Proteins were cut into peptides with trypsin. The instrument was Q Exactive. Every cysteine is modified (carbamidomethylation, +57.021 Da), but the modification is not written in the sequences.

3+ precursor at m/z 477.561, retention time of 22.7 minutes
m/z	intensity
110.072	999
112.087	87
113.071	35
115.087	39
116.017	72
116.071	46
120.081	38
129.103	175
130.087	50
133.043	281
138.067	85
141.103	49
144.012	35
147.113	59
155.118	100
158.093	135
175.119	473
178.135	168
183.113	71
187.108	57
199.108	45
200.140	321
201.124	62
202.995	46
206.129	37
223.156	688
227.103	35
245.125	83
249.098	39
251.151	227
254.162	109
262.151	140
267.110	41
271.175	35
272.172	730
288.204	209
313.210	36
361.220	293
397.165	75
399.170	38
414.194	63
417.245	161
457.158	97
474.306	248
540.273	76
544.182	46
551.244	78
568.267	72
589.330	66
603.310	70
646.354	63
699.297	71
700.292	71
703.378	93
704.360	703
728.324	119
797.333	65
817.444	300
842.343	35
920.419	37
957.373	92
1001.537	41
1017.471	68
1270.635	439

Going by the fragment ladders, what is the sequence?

The precursor's neutral mass is 1429.661 Da, given m/z 477.561 and charge 3+.

y series, C-terminal end first, starting from the mass of water plus a proton (19.018):
y1 175.119: +156.101 = R
y2 262.151: +87.032 = S
y3 361.220: +99.069 = V
y4 474.306: +113.086 = L/I
y5 589.330: +115.024 = D
y6 646.354: +57.024 = G
y7 703.378: +57.024 = G
y9 920.419: +217.041 = possibly C(+57.02) + G
y10 1017.471: +97.052 = P
y12 1270.635: +253.164 = possibly P + R
From the last y ion to the whole peptide (MH+): 160.03 = C(+57.02)

The b series is read from the N-terminus and starts from a proton (1.007):
b 414.194: +413.187 = residues not identified by this step
b 568.267: +154.073 = possibly G + P
b 842.343: +274.076 = possibly C(+57.02) + N
b 957.373: +115.030 = D

The complement of y 920.419 lies 57.01 from b 568.267: G
The complement of y 703.378 lies 160.03 from b 568.267: C(+57.02)

Together the steps give C<gap 253.164>PGCGGDLVSR, with each open stretch written as its mass. Mass does not tell L from I, so L stands for either.

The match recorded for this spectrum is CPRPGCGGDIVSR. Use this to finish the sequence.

PR accounts for the 253.164 gap (calc. 253.154).
Peptide mass: 1429.655 Da (calculated).

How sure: 0.99
Fragment matches:
m/z 112.087: imm R-NH3
m/z 133.043: a1
m/z 158.093: y1-NH3
m/z 175.119: y1
m/z 245.125: y2-NH3
m/z 262.151: y2
m/z 361.220: y3
m/z 397.165: b3-NH3
m/z 414.194: b3
m/z 474.306: y4
m/z 540.273: a5
m/z 544.182: int(PGCGGD)
m/z 551.244: b5-NH3
m/z 568.267: b5
m/z 589.330: y5
m/z 646.354: y6
m/z 703.378: y7
m/z 842.343: b8
m/z 920.419: y9
m/z 957.373: b9
m/z 1017.471: y10
m/z 1270.635: y12
Probably mixed in: HITADELR [z=2] - b2 251.151, y2 288.204, y3 417.245, y5 603.310, y6 704.360, y7 817.444